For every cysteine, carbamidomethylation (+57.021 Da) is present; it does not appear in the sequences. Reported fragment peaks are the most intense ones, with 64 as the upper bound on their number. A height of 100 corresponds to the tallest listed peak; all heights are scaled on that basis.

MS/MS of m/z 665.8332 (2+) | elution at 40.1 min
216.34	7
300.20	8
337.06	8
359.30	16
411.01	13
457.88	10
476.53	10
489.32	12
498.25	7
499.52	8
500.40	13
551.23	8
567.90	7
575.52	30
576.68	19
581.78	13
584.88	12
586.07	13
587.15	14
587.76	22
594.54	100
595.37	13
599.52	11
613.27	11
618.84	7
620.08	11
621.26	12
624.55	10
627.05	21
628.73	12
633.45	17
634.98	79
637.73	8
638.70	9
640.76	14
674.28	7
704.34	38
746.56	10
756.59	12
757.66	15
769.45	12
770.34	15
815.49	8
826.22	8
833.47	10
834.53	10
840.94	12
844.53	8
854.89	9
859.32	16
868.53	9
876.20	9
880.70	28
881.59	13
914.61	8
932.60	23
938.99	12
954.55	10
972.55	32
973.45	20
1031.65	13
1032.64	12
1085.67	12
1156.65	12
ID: [Formyl]-DRVVEESELAR
Probability: 80%
Also possible: n/a
Fragment annotation: 300.20 = b2; 359.30 = y3; 498.25 = b4; 575.52 = y5; 594.54 = y10++; 704.34 = y6; 756.59 = b6; 815.49 = y7-H2O or a7; 833.47 = y7; 914.61 = y8-H2O; 932.60 = y8; 954.55 = b8-H2O; 972.55 = b8; 973.45 = b8 isotope; 1031.65 = y9; 1085.67 = b9; 1156.65 = b10

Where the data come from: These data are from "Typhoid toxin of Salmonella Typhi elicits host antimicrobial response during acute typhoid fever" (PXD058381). Sample organism: Homo sapiens. Plasma proteomics of human participants challenged with wild-type toxigenic or toxin-negative Salmonella Typhi, compared with uninfected baseline samples. The study asks which host proteins are released in response to typhoid toxin during bacteraemia. The sample: material: blood plasma, immunodepleted of 14 abundant proteins. The peptides come from proteins digested with trypsin. Peptides were fragmented with CID and the spectra were recorded on LTQ Orbitrap Elite. Expect fragment mass errors of up to 0.5 m/z.